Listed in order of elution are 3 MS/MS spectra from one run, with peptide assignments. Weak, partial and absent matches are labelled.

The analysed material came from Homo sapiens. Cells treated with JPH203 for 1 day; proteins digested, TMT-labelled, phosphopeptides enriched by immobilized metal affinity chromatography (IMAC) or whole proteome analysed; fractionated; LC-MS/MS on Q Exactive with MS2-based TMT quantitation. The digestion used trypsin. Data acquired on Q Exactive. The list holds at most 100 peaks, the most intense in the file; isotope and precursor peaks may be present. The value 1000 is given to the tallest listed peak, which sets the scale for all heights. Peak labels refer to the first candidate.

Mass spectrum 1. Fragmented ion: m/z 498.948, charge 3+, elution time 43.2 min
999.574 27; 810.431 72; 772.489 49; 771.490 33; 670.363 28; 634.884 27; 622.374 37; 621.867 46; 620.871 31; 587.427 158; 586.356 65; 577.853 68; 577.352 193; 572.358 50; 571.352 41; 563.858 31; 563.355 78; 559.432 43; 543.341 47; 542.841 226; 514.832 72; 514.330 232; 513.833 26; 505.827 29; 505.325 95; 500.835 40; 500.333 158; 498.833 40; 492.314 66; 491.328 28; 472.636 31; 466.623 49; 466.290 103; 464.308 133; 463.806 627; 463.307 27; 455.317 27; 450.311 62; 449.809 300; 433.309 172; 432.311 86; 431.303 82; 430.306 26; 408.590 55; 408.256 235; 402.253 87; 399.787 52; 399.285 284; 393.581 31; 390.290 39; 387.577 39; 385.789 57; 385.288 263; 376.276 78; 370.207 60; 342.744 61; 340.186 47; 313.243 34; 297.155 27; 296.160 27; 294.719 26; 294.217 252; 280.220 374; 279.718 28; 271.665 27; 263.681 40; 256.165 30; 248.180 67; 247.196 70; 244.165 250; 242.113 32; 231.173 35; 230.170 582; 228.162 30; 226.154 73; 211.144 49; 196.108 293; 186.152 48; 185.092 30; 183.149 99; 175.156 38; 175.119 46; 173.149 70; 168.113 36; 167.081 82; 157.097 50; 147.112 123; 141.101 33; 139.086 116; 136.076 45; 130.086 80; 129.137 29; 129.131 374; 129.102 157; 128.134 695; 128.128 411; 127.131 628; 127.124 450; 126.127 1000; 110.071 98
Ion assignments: no ion series assigned
Possible sequences: no confident match

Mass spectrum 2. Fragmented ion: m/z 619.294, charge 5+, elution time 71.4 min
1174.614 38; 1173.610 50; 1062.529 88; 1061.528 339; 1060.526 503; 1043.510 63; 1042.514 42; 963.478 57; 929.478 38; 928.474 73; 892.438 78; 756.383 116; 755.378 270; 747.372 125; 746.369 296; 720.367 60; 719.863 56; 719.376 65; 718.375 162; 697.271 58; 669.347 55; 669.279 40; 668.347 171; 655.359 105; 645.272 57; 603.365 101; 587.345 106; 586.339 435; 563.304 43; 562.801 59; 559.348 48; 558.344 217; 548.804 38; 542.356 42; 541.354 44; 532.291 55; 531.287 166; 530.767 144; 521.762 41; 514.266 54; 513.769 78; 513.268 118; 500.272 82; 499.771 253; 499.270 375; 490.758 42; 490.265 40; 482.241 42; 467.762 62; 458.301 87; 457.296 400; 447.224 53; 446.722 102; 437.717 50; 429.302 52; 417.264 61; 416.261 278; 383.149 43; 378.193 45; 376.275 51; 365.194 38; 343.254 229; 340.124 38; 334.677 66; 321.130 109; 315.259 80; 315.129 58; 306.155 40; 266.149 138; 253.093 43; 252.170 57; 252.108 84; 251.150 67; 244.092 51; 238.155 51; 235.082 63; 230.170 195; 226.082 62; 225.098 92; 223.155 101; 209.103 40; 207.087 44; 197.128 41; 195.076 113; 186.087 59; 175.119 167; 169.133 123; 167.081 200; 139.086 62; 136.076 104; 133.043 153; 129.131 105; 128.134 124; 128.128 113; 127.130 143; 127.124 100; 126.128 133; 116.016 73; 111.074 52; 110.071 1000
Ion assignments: no ion series assigned
Possible sequences: unassigned

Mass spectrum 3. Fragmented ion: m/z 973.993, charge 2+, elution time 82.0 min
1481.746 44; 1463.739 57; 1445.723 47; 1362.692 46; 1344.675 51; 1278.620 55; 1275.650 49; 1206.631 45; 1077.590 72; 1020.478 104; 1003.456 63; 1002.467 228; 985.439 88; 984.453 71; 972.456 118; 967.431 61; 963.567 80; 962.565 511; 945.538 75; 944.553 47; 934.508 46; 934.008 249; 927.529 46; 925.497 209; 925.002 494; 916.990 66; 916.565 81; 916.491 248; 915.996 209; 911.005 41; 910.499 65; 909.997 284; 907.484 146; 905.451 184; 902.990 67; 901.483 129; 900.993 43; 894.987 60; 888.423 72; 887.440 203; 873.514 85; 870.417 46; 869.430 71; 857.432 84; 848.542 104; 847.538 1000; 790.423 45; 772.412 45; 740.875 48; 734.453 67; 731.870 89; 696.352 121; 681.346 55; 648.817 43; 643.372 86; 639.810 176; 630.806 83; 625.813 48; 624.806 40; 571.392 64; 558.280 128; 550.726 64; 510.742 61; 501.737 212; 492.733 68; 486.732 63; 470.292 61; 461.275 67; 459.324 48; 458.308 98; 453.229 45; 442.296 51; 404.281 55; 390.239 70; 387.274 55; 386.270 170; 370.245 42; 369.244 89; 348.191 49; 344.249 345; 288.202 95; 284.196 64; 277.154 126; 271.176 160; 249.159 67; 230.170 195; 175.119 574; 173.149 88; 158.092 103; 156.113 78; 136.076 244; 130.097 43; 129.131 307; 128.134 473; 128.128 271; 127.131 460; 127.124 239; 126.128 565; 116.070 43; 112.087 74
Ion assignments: no ion series assigned
Possible sequences: no confident match